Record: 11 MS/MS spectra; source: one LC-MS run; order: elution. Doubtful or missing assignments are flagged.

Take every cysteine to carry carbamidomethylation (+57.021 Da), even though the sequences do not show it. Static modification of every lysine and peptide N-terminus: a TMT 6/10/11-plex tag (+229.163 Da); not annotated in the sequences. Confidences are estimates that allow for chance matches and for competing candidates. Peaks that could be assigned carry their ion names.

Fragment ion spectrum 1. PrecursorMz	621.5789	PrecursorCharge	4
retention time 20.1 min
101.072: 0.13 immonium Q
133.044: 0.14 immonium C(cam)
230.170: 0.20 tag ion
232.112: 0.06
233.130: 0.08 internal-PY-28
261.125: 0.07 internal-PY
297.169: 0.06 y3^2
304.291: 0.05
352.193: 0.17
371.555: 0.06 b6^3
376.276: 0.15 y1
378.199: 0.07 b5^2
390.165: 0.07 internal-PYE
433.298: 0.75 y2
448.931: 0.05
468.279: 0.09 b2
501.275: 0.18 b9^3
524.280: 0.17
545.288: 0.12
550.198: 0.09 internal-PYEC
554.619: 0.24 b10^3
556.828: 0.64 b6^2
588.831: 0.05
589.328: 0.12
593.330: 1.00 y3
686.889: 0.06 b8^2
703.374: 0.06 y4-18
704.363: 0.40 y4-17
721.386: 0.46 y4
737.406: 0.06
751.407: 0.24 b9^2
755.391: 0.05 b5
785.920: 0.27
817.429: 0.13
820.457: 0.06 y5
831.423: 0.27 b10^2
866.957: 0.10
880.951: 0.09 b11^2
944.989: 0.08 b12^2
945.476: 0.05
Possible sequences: {"THTGEKPYECVQCGK via the M+2 peak": "confident"}
PTMs: only the fixed ones
Explained intensity: 80%

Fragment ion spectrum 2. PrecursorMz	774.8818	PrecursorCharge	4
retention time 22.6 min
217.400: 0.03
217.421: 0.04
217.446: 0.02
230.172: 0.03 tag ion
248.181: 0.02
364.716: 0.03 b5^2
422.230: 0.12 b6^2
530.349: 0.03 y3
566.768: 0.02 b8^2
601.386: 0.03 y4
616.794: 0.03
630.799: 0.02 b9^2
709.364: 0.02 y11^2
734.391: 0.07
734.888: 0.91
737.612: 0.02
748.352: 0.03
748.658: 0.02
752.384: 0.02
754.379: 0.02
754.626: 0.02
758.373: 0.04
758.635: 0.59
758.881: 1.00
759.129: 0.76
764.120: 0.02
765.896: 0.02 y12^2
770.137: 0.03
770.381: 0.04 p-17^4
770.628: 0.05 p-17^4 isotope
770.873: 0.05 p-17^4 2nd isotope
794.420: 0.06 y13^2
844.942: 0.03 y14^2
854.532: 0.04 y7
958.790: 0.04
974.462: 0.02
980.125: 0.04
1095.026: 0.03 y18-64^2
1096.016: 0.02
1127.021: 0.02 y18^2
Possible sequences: {"GAVRDDCEQM[Oxidation]TGLCSCRPGVAGPK via the M+1 peak": "probable"}
PTMs: oxidation on M10
Explained intensity: 15%
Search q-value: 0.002
Source protein: Agrin (Agrn, P25304)
Species: Rattus norvegicus

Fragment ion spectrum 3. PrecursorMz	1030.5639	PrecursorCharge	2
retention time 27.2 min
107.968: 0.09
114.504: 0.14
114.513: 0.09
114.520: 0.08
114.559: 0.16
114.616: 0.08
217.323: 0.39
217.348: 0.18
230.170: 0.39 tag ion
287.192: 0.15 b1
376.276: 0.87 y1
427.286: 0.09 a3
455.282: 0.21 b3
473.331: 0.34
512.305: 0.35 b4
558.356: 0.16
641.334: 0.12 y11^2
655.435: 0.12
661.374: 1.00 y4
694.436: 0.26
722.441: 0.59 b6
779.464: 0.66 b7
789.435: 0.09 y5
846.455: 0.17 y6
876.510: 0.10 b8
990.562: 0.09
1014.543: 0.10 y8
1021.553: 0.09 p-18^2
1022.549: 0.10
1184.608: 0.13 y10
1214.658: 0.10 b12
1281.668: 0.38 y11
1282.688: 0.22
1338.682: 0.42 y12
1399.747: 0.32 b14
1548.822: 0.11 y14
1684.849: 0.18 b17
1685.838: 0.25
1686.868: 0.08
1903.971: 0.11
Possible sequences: {"GPAGPIGPP[Oxidation]GPAGQP[Oxidation]GDK": "likely"}

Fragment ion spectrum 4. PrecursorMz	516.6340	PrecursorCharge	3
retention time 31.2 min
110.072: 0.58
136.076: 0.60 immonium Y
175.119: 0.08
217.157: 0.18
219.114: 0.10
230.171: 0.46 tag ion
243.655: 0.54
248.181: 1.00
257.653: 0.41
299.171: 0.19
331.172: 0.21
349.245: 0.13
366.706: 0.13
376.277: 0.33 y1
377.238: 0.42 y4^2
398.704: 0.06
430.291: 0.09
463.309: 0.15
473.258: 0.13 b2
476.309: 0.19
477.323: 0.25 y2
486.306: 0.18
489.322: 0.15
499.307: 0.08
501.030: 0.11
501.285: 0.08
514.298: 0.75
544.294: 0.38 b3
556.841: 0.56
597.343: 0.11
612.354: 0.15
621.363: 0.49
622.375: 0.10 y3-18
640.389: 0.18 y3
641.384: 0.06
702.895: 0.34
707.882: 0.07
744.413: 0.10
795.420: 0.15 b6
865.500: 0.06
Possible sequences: {"N[Deamidated]QAPPGLYTK": "likely", "NQ[Deamidated]APPGLYTK": "unlikely"}
Same sequence; the site is what is uncertain.
Source protein: Argininosuccinate synthase (Ass1, P09034)
Species: Rattus norvegicus

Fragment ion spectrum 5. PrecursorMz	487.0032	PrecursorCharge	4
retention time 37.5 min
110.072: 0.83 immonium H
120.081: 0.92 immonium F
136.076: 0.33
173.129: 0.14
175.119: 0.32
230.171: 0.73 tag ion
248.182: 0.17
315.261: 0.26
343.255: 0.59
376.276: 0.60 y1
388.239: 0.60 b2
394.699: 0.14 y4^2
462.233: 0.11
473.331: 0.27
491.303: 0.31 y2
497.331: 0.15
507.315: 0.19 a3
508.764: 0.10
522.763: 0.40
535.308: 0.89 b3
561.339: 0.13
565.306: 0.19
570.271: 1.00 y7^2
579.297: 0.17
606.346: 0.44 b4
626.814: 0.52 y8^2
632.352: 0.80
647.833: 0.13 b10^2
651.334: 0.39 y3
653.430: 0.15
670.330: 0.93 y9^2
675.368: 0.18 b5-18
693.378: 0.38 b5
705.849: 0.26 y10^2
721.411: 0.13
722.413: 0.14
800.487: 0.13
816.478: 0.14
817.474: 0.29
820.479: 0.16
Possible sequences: {"GTFASLSELHCDK + a sodium ion in place of a proton (+21.982 Da) (site open)": "probable"}

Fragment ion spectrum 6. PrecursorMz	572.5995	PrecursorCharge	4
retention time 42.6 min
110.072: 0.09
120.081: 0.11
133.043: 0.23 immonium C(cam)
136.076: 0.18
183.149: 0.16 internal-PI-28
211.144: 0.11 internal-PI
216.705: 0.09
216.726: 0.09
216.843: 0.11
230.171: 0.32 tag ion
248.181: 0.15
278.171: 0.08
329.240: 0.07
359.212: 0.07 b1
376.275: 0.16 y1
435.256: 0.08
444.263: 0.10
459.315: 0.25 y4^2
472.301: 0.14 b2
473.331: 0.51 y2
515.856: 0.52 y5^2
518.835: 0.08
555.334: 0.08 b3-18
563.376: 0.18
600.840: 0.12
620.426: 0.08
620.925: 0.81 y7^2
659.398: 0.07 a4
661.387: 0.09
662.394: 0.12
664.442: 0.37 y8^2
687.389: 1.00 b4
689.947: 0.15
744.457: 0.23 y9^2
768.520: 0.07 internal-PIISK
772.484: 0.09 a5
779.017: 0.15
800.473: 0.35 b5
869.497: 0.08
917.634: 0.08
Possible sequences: {"ELTNICSPIISKPK": "confident"}
PTMs: only the fixed ones
Explained intensity: 71%
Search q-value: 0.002
Source protein: Heat shock 70 kDa protein 4 (Hspa4, O88600)
Species: Rattus norvegicus

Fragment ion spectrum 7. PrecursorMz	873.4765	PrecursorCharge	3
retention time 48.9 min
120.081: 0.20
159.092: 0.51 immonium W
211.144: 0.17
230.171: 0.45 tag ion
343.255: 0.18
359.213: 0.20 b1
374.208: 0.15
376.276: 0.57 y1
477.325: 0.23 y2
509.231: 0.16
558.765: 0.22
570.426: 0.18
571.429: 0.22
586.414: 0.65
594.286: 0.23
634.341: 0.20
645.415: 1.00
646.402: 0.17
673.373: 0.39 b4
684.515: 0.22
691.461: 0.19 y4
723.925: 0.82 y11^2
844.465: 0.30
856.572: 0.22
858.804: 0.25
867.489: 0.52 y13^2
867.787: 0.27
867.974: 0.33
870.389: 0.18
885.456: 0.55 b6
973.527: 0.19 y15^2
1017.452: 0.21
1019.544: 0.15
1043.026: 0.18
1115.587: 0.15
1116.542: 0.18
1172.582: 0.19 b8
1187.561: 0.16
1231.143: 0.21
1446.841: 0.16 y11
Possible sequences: {"EVSQPDWTPPPEVTLTLTK and a sodium ion in place of a proton (+21.982 Da), position not fixed by the fragments": "possible"}

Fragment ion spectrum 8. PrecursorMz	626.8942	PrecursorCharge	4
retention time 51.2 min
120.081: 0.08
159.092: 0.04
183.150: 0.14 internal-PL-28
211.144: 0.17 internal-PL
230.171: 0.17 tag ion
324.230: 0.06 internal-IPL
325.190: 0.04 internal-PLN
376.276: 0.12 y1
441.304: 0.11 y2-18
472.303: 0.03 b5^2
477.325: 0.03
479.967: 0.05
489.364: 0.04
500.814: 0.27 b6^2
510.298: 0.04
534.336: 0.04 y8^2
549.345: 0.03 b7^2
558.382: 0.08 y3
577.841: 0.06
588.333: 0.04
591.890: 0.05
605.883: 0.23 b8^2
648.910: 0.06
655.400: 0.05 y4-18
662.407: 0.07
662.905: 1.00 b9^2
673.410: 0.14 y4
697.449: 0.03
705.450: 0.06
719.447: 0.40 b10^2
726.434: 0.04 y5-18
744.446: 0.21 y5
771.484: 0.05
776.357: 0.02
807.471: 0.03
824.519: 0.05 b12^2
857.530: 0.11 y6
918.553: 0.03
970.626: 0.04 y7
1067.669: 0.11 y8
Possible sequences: {"KEGGLGPLNIPLLADVT[Dehydrated]K": "likely", "KEGGLGPLNIPLLAD[Dehydrated]VTK": "unlikely"}
Same sequence; the site is what is uncertain.

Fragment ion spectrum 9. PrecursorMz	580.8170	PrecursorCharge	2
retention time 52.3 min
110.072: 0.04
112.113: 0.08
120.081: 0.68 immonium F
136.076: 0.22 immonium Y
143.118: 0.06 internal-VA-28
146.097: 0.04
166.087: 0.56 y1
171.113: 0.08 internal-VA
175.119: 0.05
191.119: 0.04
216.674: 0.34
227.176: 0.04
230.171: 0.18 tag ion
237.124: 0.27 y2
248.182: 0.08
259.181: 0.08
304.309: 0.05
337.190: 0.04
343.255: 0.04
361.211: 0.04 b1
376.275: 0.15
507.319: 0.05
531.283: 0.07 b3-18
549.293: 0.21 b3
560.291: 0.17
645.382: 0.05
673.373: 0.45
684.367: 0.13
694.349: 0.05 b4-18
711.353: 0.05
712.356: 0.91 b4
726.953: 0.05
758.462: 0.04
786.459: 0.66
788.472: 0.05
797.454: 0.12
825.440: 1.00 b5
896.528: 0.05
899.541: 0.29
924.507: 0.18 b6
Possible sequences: {"MSTYLVAF": "confident"}
PTMs: only the fixed ones
Explained intensity: 58%
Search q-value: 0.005

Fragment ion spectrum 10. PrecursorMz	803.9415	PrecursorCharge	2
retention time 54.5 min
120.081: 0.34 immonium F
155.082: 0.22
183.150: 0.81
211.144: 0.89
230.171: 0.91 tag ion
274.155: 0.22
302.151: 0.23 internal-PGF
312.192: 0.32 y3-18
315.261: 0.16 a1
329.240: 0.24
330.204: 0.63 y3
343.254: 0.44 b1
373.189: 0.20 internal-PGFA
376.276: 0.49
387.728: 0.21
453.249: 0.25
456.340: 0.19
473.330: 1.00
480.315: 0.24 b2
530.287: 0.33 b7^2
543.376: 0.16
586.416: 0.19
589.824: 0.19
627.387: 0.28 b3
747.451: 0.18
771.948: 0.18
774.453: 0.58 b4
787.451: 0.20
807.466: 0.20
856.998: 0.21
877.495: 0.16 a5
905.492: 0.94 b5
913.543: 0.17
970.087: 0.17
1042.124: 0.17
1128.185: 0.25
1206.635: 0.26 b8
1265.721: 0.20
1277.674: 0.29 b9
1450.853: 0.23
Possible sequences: {"LHFFMPGFAPLT": "confident"}
PTMs: only the fixed ones
Explained intensity: 47%
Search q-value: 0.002

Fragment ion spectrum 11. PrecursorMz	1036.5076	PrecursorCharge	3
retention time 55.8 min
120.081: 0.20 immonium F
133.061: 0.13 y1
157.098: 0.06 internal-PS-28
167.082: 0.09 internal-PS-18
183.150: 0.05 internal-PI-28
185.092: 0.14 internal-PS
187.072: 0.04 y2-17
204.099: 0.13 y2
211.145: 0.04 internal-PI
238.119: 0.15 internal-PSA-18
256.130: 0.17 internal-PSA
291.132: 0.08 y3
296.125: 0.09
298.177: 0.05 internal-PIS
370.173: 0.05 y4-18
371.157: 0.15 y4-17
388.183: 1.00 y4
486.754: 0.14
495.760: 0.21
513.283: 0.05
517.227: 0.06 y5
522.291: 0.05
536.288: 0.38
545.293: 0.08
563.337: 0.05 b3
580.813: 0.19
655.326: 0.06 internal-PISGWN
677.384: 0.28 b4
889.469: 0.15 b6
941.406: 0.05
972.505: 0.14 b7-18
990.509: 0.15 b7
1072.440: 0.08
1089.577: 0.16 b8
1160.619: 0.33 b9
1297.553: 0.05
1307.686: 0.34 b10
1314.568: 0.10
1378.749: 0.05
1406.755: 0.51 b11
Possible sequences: {"IGYNPDTVAFVPISGWNGDNMLEPSAN": "confident"}
PTMs: only the fixed ones
Explained intensity: 76%
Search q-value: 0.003

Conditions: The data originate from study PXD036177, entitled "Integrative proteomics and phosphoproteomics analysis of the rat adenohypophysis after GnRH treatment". Species of origin: Rattus norvegicus. Experimental condition: material: adenohypophysis; multiplexed conditions: negative control and GnRH (gonadorelin) treated. Enzyme used for proteolysis: trypsin. Note that the data were acquired on Q Exactive HF with HCD fragmentation.